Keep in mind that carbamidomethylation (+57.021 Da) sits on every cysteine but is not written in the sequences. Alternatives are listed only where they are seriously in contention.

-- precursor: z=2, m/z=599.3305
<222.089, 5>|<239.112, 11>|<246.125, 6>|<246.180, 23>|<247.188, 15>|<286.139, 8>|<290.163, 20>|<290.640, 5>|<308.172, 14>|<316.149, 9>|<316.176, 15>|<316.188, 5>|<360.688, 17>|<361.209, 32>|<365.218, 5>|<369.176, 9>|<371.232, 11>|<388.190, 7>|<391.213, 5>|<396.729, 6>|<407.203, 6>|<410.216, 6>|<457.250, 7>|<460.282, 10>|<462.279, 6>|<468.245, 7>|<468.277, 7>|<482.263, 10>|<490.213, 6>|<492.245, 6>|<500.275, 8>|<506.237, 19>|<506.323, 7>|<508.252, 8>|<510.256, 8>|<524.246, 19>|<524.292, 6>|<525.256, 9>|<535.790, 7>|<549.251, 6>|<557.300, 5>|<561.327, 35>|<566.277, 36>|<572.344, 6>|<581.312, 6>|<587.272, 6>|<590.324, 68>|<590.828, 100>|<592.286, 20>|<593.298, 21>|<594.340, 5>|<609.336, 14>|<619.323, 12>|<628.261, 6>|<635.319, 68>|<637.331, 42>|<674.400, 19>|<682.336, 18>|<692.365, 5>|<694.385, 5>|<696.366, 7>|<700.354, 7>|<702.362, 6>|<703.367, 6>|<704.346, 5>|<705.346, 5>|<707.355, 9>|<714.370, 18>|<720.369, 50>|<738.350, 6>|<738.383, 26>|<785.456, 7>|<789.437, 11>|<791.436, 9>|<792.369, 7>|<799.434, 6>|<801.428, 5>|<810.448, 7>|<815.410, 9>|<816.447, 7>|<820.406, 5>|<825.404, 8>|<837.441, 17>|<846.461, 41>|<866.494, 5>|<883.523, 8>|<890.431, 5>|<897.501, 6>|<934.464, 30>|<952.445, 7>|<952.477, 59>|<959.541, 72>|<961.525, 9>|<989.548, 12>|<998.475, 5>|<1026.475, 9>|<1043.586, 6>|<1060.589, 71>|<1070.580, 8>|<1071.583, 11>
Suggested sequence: HTIGDITVDVK (99%)
Chemical formula: C52H88N14O18 | Calculated mass: 1196.6401 Da | Precursor mass error: +5.3 ppm | Share of listed intensity explained: 48% | Bond coverage: 9 of 10 | Observed mass: 1196.646 Da | Residues the ladder does not order: V10-K11
Explained peaks:
mz,ion
246.18,y2
361.21,y3
460.28,y4
561.33,y5
674.40,y6
789.44,y7
846.46,y8
959.54,y9
1060.59,y10
239.11,b2
524.25,b5
637.33,b6
738.38,b7
837.44,b8
952.48,b9
391.21,b4-18
506.24,b5-18
619.32,b6-18
720.37,b7-18
360.69,b7-18(2+)
410.22,b8-18(2+)
934.46,b9-18
609.34,a6
590.32,parent-18(2+)
286.14,internal IGD
316.15,internal TVD

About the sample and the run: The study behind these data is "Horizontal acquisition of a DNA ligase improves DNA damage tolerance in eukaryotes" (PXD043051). Origin (species): Adineta vaga. Sample details: material: whole animal soluble protein extract. The digestion used trypsin. Source instrument: timsTOF Pro.